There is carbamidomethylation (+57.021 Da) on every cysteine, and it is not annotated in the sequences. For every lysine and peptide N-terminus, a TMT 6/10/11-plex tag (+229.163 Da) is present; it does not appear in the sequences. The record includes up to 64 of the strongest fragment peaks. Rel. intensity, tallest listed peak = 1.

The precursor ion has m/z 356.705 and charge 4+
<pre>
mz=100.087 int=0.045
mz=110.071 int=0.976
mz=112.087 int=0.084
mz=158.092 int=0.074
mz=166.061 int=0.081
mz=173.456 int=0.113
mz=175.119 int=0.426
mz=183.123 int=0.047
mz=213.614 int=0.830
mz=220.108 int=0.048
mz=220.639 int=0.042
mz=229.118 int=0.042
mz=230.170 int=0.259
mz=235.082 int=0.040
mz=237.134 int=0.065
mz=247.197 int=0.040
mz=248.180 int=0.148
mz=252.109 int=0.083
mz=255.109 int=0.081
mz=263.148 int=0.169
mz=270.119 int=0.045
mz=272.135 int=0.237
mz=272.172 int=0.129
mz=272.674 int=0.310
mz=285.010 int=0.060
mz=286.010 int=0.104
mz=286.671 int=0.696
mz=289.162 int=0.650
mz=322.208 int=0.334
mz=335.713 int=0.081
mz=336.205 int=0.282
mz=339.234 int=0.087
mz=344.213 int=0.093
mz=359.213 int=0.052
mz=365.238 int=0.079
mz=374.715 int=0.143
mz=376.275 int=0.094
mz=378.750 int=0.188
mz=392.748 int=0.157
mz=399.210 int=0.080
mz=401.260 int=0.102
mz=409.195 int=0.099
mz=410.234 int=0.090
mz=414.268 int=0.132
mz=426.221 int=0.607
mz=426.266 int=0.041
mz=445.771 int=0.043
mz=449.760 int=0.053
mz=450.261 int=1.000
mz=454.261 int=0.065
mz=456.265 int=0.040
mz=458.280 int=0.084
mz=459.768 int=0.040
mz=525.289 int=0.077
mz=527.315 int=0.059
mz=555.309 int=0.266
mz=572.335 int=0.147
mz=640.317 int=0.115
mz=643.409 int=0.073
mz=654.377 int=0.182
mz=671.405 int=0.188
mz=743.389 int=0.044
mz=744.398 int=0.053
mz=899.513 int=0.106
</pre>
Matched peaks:
  175.119 y1+
  289.162 y2+
  426.221 y3+
  213.614 y3++
  525.289 y4+
  263.148 y4++
  640.317 y5+
  572.335 b3+
  286.671 b3++
  671.405 b4+
  336.205 b4++
  392.748 b5++
  899.513 b6+
  450.261 b6++
  158.092 y1-NH3+
  272.135 y2-NH3+
  409.195 y3-NH3+
  426.266 b2-NH3+
  555.309 b3-NH3+
  654.377 b4-NH3+
  643.409 a4+
  229.118 int. EV
  237.134 int. VH
  252.109 int. HN
  110.071 imm(H)
  112.087 imm(R-NH3)
  230.170 cleaved tag
Possible sequences:
1. RGEVIDVHNR: confident, 99%
Modified residues: only the fixed ones; Calculated mass: 1422.7894 Da; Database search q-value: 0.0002; Precursor neutral mass: 1422.791 Da; Order not shown by the fragments: R1-E3

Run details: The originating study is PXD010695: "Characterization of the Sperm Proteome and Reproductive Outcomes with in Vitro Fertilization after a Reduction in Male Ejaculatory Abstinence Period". Sample species: Homo sapiens. Sample conditions: material: sperm from semen; clinical group: normal. Digest: trypsin. MS instrument: Orbitrap Fusion | fragmentation: HCD.